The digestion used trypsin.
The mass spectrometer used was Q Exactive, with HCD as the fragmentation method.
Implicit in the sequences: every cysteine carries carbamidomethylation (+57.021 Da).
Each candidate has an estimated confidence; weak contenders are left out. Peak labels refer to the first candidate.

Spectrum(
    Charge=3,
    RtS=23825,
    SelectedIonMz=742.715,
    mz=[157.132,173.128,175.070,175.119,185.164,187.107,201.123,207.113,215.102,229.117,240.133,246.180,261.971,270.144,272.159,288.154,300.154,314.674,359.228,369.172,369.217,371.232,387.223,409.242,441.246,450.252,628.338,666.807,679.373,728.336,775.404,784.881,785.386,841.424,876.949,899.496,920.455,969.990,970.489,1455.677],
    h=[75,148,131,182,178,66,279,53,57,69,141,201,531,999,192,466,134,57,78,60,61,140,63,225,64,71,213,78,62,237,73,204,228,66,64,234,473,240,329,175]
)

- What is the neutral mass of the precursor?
  From (m/z − 1.00728) × 3 we get 2225.123 Da.

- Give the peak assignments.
  y2 +VK	246.180
y3 +Y	409.242
y6 +GNV	679.373
y13	1455.677
y13++	728.336
y14++ +L	784.881
y15++ +I	841.424
y16++ +A	876.949
y17++ +S	920.455
y18++ +V	969.990
b2 +SS	175.070
b3 +L	288.154
b4 +V	387.223
b3-H2O	270.144
a4	359.228
int. SL-CO	173.128
int. VS	187.107
int. SL	201.123
int. SAI	272.159
int. LGE	300.154
y14++ 13C	785.386
y18++ 13C	970.489

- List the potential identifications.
  #1 SSLVSAILGEMDKSEGNVYVK (99%)

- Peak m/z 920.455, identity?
  mz=920.455; ion=y17++; description=the last 17 residues (SAILGEMDKSEGNVYVK), charge 2+

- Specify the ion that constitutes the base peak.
  The peak at m/z 270.144 comes from b3-H2O, that is, the first 3 residues (SSL), charge 1+ after loss of water.

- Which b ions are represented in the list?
  b2, b3 and b4.